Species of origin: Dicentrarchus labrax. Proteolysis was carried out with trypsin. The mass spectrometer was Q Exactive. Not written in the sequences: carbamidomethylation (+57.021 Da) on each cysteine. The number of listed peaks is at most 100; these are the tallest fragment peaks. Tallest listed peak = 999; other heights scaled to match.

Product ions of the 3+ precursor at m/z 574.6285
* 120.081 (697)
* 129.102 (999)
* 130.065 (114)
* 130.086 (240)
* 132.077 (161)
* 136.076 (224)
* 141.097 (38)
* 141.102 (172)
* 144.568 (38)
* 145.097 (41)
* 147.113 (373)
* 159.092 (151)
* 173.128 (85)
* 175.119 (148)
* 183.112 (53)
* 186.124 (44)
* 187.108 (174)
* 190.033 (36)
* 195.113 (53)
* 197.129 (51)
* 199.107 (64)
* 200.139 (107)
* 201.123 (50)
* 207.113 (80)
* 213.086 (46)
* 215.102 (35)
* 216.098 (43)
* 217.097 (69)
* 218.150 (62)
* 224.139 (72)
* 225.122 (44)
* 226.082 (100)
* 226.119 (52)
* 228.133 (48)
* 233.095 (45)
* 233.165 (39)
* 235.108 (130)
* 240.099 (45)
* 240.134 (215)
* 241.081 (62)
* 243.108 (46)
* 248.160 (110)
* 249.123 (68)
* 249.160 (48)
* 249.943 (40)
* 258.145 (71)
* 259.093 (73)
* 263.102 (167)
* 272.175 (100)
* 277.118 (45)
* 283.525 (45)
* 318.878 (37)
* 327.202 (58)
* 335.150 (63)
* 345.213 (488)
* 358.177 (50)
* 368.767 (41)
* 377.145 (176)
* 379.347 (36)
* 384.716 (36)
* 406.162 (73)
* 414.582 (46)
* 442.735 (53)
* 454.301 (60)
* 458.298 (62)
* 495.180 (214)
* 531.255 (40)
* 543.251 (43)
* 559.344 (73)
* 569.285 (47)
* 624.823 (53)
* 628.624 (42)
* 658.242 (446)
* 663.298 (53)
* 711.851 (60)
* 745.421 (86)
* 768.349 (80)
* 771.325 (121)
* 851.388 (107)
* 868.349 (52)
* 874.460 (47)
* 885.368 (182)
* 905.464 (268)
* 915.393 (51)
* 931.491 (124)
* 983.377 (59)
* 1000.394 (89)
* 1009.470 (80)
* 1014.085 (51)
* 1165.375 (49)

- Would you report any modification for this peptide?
  The answer is no.

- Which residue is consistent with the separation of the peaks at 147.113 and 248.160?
  Measured gap 101.047 versus residue mass 101.048: a match to threonine (T).

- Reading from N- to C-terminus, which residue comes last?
  The residue is lysine (K).

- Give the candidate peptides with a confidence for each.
  KEFEEKGEWTLPTK
Assignment confidence: confident

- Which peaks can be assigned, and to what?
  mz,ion
120.08,immonium F
129.10,y_1-H2O
130.09,y_1-NH3
147.11,y_1
159.09,immonium W
240.13,b_2-H2O
248.16,y_2
258.15,b_2
327.20,y_3-H2O
345.21,y_3
406.16,internal EFE
458.30,y_4
559.34,y_5
663.30,b_5
745.42,y_6
874.46,y_7
931.49,y_8

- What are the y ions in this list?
  y1, y2, y3, y4, y5, y6, y7 and y8.

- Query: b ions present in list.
  b2 and b5.